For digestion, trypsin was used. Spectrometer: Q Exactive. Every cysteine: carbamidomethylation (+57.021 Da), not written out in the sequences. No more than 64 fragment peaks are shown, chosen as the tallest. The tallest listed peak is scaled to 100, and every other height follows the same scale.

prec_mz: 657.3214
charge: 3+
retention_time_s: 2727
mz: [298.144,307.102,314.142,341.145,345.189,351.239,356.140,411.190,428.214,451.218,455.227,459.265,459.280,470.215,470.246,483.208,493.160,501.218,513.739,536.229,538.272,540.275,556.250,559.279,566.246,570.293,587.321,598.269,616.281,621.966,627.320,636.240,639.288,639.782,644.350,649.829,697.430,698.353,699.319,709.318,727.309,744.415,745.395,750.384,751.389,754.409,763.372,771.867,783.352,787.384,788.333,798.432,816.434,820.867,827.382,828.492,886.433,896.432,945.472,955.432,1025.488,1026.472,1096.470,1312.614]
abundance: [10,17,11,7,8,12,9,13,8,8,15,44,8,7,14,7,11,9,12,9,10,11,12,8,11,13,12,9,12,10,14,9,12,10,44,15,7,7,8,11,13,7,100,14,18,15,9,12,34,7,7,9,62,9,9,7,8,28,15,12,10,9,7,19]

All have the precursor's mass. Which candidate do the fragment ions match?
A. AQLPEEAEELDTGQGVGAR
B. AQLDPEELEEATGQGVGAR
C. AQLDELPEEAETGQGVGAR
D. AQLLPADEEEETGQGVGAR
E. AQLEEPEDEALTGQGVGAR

Option B: AQLDPEELEEATGQGVGAR. Matched b and y ion counts: 4 for A, 11 for B, 9 for C, 4 for D and 4 for E.

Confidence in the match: 0.99
Fragment matches: b4-NH3 at 411.190; b4 at 428.214; y5 at 459.265; internal-EELE at 501.218; y6-NH3 at 570.293; y6 at 587.321; internal-PEELE at 598.269; y7-NH3 at 627.320; y7 at 644.350; y13-H2O++ at 649.829; internal-PEELEE at 727.309; y8 at 745.395; y15-NH3++ at 763.372; y15++ at 771.867; b7 at 783.352; y9-H2O at 798.432; y9 at 816.434; y16-NH3++ at 820.867; b8 at 896.432; y10 at 945.472; b9 at 1025.488